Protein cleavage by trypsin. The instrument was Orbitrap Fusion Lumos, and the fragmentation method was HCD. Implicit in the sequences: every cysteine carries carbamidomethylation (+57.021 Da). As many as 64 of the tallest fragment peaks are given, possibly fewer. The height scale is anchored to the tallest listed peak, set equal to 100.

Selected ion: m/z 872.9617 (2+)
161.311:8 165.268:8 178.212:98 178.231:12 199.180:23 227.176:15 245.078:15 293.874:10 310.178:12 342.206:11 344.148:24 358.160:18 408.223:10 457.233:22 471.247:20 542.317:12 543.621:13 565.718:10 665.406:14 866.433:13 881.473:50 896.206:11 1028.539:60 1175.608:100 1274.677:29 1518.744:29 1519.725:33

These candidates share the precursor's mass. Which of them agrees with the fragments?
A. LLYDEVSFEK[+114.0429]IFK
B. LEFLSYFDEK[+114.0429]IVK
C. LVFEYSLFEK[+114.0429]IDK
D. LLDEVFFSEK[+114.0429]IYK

Answer: D

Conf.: 0.98
Assigned peaks: 199.180 -> a2; 227.176 -> b2; 245.078 -> DE internal; 310.178 -> y2; 342.206 -> b3; 344.148 -> DEV internal; 358.160 -> LDE internal; 457.233 -> LDEV internal; 471.247 -> b4; 665.406 -> y4; 881.473 -> y6; 1028.539 -> y7; 1175.608 -> y8; 1274.677 -> y9; 1518.744 -> y11